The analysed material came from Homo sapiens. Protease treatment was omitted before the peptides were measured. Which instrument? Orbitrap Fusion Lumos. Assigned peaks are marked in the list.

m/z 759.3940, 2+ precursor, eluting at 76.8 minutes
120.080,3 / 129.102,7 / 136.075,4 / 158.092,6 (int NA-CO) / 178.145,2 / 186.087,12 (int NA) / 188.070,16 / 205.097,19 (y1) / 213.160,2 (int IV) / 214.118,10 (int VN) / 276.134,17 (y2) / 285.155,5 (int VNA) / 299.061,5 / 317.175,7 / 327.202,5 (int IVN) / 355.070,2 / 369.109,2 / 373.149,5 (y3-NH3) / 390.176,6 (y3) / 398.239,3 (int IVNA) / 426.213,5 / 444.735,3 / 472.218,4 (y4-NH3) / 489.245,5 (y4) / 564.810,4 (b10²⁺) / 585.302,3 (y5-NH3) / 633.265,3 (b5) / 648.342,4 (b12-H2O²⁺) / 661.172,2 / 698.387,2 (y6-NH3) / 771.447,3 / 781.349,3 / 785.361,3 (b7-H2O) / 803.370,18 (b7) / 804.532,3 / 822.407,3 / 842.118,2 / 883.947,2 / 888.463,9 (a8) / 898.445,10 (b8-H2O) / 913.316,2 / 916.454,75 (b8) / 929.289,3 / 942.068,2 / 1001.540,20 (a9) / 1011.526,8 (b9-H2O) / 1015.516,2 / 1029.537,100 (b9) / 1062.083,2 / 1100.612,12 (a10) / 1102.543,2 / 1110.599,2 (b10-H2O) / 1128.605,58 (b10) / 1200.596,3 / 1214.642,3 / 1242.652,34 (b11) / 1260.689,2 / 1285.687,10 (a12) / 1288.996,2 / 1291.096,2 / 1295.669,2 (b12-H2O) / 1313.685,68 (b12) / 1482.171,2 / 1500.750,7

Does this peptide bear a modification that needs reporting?
No modifications to list.

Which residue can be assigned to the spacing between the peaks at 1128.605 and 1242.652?
Subtraction gives 114.047, which matches the residue mass of asparagine (N) (114.043).

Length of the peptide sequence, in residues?
13 residues long.

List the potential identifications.
* EESRMGLIIVNAW | very high

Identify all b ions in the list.
b5, b7, b8, b9, b10, b11 and b12.

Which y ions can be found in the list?
y1, y2, y3 and y4.